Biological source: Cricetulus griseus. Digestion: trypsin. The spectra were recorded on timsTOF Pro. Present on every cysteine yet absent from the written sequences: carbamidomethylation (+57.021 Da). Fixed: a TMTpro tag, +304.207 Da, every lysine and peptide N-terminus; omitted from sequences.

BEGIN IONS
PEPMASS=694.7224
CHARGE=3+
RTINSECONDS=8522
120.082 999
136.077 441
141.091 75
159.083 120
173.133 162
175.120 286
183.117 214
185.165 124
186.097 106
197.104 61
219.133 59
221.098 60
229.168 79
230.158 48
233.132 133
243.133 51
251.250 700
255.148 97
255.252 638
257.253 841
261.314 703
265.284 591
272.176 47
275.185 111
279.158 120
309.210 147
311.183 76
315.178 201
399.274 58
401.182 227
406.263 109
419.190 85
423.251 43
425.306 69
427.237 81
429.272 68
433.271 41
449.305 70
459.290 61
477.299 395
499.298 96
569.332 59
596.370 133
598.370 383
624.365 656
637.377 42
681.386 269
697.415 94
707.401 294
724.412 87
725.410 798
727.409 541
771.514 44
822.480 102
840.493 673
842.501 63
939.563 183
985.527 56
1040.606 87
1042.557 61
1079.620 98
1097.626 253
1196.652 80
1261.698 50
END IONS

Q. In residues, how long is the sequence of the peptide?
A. A total of 16 residues.

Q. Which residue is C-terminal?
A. R, that is, arginine.

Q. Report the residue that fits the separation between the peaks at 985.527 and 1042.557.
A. Subtraction gives 57.030, which matches the residue mass of glycine (G) (57.021).

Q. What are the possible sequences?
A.
1. TAFTPYGTVLEVNIPR	99%

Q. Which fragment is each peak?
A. y1 at 175.120; y2 at 272.176; y4 at 499.298; y5 at 598.370; y6 at 727.409; y7 at 840.493; y8 at 939.563; y9 at 1040.606; y10 at 1097.626; b1 at 406.263; b2 at 477.299; b3 at 624.365; b4 at 725.410; b5 at 822.480; b6 at 985.527; b7 at 1042.557; y2-NH3 at 255.148; y10-H2O at 1079.620; b2-H2O at 459.290; b4-H2O at 707.401; a2 at 449.305; a3 at 596.370; a4 at 697.415; internal LE at 243.133; internal TPYG at 419.190; imm(F) at 120.082; imm(Y) at 136.077